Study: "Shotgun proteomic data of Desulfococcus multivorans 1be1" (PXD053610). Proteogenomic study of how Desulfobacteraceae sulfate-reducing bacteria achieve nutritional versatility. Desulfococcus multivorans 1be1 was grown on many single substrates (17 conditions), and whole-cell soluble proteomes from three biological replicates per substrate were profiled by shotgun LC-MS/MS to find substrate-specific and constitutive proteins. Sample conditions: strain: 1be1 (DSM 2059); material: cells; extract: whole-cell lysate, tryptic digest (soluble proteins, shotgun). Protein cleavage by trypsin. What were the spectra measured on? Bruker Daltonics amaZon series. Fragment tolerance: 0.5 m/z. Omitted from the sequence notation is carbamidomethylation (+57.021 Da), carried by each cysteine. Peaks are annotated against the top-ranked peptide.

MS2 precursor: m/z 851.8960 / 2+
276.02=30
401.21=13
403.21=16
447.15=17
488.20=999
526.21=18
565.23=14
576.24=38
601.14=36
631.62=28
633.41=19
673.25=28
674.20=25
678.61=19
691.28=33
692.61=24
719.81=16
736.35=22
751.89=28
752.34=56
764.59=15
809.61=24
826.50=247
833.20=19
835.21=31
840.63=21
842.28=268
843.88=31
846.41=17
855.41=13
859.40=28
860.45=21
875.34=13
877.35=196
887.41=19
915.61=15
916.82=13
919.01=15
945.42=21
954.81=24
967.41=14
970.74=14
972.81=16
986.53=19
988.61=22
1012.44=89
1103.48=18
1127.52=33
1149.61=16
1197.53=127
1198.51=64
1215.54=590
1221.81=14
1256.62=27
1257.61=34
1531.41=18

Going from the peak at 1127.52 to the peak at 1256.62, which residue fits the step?
A gap of 129.10 fits glutamate (E), residue mass 129.04.

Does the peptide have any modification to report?
No modifications to list.

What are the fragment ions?
276.02 = y2 +EK | 488.20 = y4 +PD | 826.50 = y7 +PQI | 1012.44 = y8 +W | 1127.52 = y9 +D | 1256.62 = y10 +E | 752.34 = y12²⁺ +FV | 447.15 = b4 | 576.24 = b5 +E | 691.28 = b6 +D | 877.35 = b7 +W | 1215.54 = b10 +PQI | 673.25 = b6-H2O | 859.40 = b7-H2O | 1197.53 = b10-H2O

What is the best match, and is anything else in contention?
EAFVEDWPQIPDEK (confident, 99%)

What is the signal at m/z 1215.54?
You are looking at b10 at m/z 1215.54, which corresponds to the first 10 residues (EAFVEDWPQI), charge 1+.